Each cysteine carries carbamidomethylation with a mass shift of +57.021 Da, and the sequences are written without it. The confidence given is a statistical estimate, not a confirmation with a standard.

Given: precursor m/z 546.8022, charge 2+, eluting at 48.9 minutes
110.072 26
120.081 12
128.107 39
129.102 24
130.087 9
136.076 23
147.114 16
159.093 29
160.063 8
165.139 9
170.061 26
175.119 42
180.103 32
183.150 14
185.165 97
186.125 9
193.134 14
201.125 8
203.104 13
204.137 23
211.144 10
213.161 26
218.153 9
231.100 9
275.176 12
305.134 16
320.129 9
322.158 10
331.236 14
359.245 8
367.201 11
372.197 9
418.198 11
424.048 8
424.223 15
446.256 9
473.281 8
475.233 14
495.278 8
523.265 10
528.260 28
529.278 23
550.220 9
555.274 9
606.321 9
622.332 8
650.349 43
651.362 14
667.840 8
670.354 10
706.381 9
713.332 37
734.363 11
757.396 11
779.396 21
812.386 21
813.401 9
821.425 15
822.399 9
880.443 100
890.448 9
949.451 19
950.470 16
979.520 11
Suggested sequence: LVTEGFDLAK - very strong, 99%
Modified residues: none | Chemical formula: C50H81N11O16 | Monoisotopic mass: 1091.5863 Da | Precursor mass error: +3.3 ppm | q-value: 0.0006 | Order not fixed by the main ion series: G5-F6
Peak identities:
| m/z | ion |
|---|---|
| 120.081 | imm F |
| 129.102 | y1-H2O |
| 130.087 | y1-NH3 |
| 147.114 | y1 |
| 185.165 | a2 |
| 201.125 | y2-NH3 |
| 213.161 | b2 |
| 218.153 | y2 |
| 331.236 | y3 |
| 446.256 | y4 |
| 650.349 | y6 |
| 779.396 | y7 |
| 880.443 | y8 |
| 979.520 | y9 |

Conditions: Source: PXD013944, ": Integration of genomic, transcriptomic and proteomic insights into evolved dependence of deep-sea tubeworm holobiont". Metaproteomic profiling of the symbiont-bearing trophosome of a methane-seep tubeworm, integrated with symbiont genome and holobiont transcriptome data, to study host-symbiont interdependence. Trophosome tissue from three individuals served as replicates; there are no experimental treatment groups. The sample: organism: Paraescarpia echinospica with endosymbiont; material: trophosome; setting: deep-sea cold seep. Protease for the digest: trypsin. The instrument in this experiment was LTQ Orbitrap.